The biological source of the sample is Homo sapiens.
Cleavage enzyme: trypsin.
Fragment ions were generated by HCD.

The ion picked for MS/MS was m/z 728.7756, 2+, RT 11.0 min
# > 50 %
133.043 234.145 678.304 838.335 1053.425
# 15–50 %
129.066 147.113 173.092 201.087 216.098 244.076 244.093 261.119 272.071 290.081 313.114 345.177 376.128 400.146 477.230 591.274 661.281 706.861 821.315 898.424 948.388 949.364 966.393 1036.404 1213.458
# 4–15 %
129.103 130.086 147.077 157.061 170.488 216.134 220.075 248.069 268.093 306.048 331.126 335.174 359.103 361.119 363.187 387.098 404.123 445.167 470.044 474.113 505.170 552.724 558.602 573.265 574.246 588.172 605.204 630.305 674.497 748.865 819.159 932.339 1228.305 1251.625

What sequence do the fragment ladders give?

For the precursor at m/z 728.7756 in charge state 2+, the neutral mass is 1455.537 Da.

y ladder as read from the C-terminus, with water plus a proton (19.018) as the base:
y1 147.113: +128.095 = K
y2 234.145: +87.032 = S
y3 363.187: +129.042 = E
y4 477.230: +114.043 = N
y5 591.274: +114.044 = N
y6 678.304: +87.030 = S
y7 838.335: +160.031 = C(+57.02)
y8 966.393: +128.058 = Q
y9 1053.425: +87.032 = S
y10 1213.458: +160.033 = C(+57.02)
From the end of the y ladder to the whole peptide (MH+): 243.09 = a gap that may be D + Q, or E + N, or G + W (this step gives no order)

b series, read from the N-terminus, starting from a proton (1.007):
b2 244.093: +243.086 = a gap that may be D + Q, or E + N, or G + W (this step gives no order)
b3 404.123: +160.030 = C(+57.02)

These singly charged ions give only part of the sequence: <gap 243.086>C[+57.0215]SQC[+57.0215]SNNESK.

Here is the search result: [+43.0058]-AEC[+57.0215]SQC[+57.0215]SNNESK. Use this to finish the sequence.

243.086 = [+43.0058]-AE (calculated 243.086)
The peptide's calculated mass is 1455.535 Da.

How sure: near certain
Explained peaks: 147.113 y1, 234.145 y2, 363.187 y3, 477.230 y4, 591.274 y5, 678.304 y6, 838.335 y7, 966.393 y8, 1053.425 y9, 1213.458 y10, 244.093 b2, 404.123 b3, 129.103 y1-H2O, 130.086 y1-NH3, 216.134 y2-H2O, 345.177 y3-H2O, 573.265 y5-H2O, 574.246 y5-NH3, 661.281 y6-NH3, 821.315 y7-NH3, 948.388 y8-H2O, 949.364 y8-NH3, 1036.404 y9-NH3, 216.098 a2, 376.128 a3, 220.075 internal C[+57.0215]S-CO, 248.069 internal C[+57.0215]S, 272.071 internal EC[+57.0215]-H2O, 290.081 internal EC[+57.0215], 313.114 internal NES-H2O, 331.126 internal NES, 445.167 internal SNNE, 505.170 internal EC[+57.0215]SQ, 133.043 immonium C(cam)